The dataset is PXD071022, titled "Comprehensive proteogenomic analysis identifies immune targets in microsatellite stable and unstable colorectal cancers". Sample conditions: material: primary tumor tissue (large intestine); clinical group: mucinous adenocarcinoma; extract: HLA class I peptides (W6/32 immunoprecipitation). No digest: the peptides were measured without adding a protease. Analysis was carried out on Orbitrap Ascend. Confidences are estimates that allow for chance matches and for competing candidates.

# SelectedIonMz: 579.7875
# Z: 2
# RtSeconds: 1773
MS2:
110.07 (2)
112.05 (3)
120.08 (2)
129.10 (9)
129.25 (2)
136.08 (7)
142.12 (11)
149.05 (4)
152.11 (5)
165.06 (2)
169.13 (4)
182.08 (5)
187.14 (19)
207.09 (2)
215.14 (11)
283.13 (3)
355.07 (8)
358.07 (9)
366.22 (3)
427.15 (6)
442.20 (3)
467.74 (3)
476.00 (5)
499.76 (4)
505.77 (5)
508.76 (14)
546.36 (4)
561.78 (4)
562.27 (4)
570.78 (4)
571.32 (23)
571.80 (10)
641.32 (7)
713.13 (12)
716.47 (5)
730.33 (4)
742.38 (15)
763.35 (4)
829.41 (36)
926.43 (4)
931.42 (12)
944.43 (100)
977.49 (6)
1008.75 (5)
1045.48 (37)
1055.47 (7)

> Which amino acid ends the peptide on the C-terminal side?
Y, tyrosine.

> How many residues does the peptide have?
10 residues.

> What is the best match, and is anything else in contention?
* LTDSTTRTTY	0.99

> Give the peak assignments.
y1 +Y (182.08); y2 +T (283.13); y5 +TRT (641.32); y6 +T (742.38); y7 +S (829.41); y8 +D (944.43); y9 +T (1045.48); b2 +LT (215.14); b9 (977.49); y8-18 (926.43); a2 (187.14); precursor-18^2+ (570.78); imm(Y) (136.08)

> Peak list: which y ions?
y1, y2, y5, y6, y7, y8 and y9.